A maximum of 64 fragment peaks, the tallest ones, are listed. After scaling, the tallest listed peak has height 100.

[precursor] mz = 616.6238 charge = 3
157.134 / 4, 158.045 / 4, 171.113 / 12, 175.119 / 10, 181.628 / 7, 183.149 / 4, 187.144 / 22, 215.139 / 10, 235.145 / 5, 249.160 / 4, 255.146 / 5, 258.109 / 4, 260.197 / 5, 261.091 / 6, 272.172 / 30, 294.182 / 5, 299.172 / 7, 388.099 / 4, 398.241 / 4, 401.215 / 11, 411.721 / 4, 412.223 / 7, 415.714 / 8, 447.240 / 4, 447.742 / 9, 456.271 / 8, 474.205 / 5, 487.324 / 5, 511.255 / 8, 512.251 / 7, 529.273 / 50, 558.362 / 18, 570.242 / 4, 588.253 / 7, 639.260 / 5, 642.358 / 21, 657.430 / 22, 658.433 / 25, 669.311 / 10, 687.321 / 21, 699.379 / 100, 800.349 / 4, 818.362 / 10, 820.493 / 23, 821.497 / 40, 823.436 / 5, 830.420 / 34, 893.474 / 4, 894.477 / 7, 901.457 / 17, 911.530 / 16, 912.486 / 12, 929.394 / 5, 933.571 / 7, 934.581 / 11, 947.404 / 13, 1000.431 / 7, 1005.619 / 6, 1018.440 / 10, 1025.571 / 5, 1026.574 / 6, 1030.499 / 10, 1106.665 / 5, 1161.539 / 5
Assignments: 175.119 [y1 +R], 272.172 [y2 +P], 401.215 [y3 +E], 529.273 [y4 +Q], 642.358 [y5 +I], 699.379 [y6 +G], 830.420 [y7 +M], 415.714 [y7²⁺], 901.457 [y8 +A], 1030.499 [y9 +E], 1161.539 [y10 +M], 215.139 [b2 +TL], 588.253 [b5 +EED], 687.321 [b6 +V], 818.362 [b7 +M], 947.404 [b8 +E], 1018.440 [b9 +A], 255.146 [y2-NH3], 512.251 [y4-NH3], 570.242 [b5-H2O], 669.311 [b6-H2O], 800.349 [b7-H2O], 929.394 [b8-H2O], 1000.431 [b9-H2O], 187.144 [a2], 171.113 [int(GI)], 258.109 [int(QE)], 261.091 [int(ME)], 299.172 [int(GIQ)]
Sequences that fit:
- TLEEDVMEAMGIQEPR | confident
Elemental formula: C76H126N20O29S2; Share of listed intensity explained: 59%; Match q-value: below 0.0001; Measured neutral mass: 1846.850 Da; Residues the ladder does not order: T1-L2, E3-D5

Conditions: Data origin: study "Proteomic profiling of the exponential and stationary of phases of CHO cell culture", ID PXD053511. The analysed material came from Cricetulus griseus. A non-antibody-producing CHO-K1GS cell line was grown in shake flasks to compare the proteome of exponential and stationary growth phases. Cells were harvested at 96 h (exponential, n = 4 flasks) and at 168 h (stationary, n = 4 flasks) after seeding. Enzyme used for proteolysis: trypsin. Instrument and fragmentation method: Orbitrap Eclipse, HCD.